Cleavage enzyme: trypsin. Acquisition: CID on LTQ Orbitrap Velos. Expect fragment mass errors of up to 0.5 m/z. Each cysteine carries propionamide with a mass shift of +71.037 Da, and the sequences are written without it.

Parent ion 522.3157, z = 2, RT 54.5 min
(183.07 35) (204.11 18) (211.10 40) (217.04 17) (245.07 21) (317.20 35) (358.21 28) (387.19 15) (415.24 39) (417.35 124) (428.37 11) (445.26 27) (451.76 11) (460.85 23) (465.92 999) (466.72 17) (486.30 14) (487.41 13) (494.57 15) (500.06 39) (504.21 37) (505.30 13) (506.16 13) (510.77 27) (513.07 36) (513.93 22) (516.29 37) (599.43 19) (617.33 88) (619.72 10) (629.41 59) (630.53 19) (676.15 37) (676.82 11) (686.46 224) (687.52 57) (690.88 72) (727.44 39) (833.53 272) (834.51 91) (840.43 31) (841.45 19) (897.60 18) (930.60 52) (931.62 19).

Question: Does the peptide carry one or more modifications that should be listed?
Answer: No, none to report.

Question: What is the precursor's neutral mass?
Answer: It comes to 1042.617 Da, via (m/z − 1.00728) × 2.

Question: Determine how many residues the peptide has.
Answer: Number of residues: 10.

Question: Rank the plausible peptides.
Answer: LPFGLAQIGK
Posterior probability: 0.99
Alternative assignments: -

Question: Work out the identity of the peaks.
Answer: y9++ 465.92, y8+ 833.53, y7+ 686.46, y8++ 417.35, y8+ 13C 834.51, y6+ 629.41, y7+ 13C 687.52, y9+ 930.60, b2+ 211.10, b4+ 415.24, b7+ 727.44, y5+ 516.29, a2+ 183.07, y3+ 317.20, b8+ 840.43, b3+ 358.21, y4+ 445.26, b8+ 13C 841.45, y9+ 13C 931.62, y6+ 13C 630.53, y2+ 204.11